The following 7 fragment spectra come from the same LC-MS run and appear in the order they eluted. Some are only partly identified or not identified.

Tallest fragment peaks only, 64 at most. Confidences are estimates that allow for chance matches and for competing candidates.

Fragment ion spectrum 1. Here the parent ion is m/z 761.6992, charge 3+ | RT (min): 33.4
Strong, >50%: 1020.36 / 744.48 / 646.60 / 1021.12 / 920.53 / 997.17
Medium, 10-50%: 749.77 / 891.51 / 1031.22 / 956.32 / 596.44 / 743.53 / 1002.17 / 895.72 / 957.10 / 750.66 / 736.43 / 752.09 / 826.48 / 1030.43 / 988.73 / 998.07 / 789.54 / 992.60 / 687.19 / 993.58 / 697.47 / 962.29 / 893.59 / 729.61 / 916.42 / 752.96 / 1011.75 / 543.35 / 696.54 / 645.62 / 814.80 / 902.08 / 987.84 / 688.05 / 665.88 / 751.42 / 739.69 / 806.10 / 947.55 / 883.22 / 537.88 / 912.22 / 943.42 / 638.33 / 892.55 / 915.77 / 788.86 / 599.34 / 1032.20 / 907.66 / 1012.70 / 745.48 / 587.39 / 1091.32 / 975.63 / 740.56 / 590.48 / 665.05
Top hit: none found

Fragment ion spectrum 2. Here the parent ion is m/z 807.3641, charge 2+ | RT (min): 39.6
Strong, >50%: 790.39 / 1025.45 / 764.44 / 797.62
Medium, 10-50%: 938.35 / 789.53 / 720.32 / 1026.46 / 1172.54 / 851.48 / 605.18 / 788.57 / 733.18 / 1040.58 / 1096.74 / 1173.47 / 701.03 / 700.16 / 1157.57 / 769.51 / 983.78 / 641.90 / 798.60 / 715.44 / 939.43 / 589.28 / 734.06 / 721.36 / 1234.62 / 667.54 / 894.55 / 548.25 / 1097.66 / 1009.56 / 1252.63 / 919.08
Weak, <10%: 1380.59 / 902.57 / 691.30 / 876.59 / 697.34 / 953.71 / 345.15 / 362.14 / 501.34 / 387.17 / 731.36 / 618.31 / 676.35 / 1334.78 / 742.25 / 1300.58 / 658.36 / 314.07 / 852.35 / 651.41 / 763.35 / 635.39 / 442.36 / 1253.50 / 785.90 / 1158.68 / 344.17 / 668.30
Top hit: LAEQFSSMN(+0.98)GWQSK (0.99)
Modifications: deamidation on N9 | Precursor mass error: -3.4 ppm | Species: Trypanosoma brucei
Annotated peaks:
- b3, 314.07
- y3-H2O, 344.17
- y3-NH3, 345.15
- y3, 362.14
- b4, 442.36
- y4, 548.25
- b5, 589.28
- y5, 605.18
- b6-H2O, 658.36
- b6, 676.35
- y12++, 715.44
- y6, 720.32
- y6 M+1, 721.36
- b7, 763.35
- y7, 851.48
- y7 M+1, 852.35
- b8, 894.55
- y8, 938.35
- y8 M+1, 939.43
- b9, 1009.56
- y9, 1025.45
- y9 M+1, 1026.46
- y10, 1172.54
- y10 M+1, 1173.47
- b11-H2O, 1234.62
- b11, 1252.63
- b11 M+1, 1253.50
- y11, 1300.58
- b12, 1380.59

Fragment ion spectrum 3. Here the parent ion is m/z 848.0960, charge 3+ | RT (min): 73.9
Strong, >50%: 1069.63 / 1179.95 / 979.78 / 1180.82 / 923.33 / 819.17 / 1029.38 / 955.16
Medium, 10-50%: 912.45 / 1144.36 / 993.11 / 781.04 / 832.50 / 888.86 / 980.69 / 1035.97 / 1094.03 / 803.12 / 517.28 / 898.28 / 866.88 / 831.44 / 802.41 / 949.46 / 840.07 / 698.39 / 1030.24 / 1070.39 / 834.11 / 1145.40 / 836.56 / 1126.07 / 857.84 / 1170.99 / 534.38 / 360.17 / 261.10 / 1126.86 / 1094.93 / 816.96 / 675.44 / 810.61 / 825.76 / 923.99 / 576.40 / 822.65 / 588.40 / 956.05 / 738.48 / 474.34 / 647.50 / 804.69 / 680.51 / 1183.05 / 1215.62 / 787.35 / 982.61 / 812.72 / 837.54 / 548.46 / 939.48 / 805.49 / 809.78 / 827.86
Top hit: LAATEVLLQETLQEENQFATSGK with a sodium ion in place of a proton (+21.982 Da); the site is not settled (0.40)
Annotated peaks:
- b11-H2O++, 576.40
- b7, 698.39
- y7, 738.48
- y14++, 802.41
- y15++, 866.88
- y16++, 923.33
- b9, 939.48
- y17++, 979.78
- y18++, 1029.38
- y19++, 1094.03
- y20++, 1144.36
- y21++, 1179.95

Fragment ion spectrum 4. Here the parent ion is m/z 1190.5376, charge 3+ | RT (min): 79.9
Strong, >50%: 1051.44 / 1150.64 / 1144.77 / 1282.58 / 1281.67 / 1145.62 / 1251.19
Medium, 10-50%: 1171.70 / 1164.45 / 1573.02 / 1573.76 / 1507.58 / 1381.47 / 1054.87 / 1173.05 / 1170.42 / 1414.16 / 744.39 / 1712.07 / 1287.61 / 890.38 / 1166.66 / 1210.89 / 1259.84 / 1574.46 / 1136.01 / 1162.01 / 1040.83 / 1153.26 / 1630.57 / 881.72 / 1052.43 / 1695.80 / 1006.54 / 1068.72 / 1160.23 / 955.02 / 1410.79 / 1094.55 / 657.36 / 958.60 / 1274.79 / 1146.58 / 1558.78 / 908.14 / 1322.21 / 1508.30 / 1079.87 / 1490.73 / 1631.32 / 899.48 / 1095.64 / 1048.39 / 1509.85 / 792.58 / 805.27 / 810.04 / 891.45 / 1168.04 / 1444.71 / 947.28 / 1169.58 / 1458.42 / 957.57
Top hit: IVEC(+57.02)GLQHVENMDAVTLTNYMVC(+57.02)FSTMDYK picked at isotope +1 (0.50) / IVEC(+57.02)GLQHVEN(+0.98)MDAVTLTNYMVC(+57.02)FSTMDYK (0.35) / IVEC(+57.02)GLQ(+0.98)HVENMDAVTLTNYMVC(+57.02)FSTMDYK (0.10)
Either deamidation, or the instrument picked a heavier isotope.
Species: Trypanosoma brucei
Annotated peaks, assuming the first:
- y5, 657.36
- y6, 744.39
- y8, 1051.44
- y8 M+1, 1052.43
- y18++, 1079.87
- b20++, 1144.77
- y9, 1150.64
- b22++, 1259.84
- y10, 1281.67
- b12, 1410.79
- y11, 1444.71
- b26++, 1507.58
- y12, 1558.78
- b27++, 1573.02
- b28++, 1630.57
- b15, 1695.80
- b29++, 1712.07

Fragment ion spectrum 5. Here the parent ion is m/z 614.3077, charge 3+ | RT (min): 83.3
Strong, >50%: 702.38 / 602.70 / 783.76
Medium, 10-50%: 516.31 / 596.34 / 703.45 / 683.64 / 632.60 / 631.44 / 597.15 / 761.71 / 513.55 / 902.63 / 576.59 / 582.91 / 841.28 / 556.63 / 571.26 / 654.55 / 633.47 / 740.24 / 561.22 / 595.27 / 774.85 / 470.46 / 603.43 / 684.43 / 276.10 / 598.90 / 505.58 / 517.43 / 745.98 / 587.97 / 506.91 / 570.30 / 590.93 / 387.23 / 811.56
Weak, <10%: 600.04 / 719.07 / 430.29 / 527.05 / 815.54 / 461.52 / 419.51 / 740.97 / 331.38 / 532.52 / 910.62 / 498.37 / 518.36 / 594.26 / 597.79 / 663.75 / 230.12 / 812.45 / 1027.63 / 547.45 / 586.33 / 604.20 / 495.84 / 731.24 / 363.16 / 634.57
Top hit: not identified

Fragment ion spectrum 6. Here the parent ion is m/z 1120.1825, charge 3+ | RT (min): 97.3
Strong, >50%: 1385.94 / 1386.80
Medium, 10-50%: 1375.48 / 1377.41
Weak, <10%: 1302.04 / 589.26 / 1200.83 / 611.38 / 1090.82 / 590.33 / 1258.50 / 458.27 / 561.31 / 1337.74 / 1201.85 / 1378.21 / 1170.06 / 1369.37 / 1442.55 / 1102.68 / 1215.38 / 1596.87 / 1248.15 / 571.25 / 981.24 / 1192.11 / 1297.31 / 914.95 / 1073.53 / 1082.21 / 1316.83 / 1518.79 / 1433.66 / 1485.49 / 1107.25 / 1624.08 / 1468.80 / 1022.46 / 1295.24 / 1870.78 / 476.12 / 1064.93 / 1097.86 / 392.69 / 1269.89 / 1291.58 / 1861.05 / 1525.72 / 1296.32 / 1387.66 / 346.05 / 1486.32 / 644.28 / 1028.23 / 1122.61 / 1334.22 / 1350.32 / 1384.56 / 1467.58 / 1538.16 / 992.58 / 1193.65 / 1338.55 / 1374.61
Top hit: IDC(+57.02)SIPASDGIFSDDILSNFQQYFQDNVK, carrying a sodium ion in place of a proton (+21.982 Da) at an undetermined site (0.40)
Annotated peaks:
- b4, 476.12
- b5, 589.26
- y21++, 1258.50
- y10, 1316.83
- y24++, 1385.94

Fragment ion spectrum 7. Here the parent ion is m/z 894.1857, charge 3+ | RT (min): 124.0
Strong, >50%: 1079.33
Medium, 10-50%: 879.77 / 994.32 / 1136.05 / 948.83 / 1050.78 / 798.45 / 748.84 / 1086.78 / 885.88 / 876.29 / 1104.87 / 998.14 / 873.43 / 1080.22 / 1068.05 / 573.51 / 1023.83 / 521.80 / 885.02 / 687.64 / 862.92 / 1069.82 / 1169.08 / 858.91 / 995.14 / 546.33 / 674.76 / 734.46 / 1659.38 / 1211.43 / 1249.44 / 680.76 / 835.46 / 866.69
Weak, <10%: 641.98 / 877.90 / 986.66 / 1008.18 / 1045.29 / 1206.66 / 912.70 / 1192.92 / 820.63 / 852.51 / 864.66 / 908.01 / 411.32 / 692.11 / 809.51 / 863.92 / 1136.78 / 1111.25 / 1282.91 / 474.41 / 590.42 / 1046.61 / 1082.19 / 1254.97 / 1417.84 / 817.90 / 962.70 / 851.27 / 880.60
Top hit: unassigned

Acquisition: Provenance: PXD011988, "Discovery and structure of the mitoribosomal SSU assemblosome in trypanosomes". The sample material stems from Trypanosoma brucei brucei TREU927. Sample conditions: strain: TREU927; material: affinity-purified mitoribosomal small subunit assembly intermediate. The protease used was trypsin. For these measurements the instrument was LTQ Orbitrap Elite. Fragment tolerance: 0.5 m/z.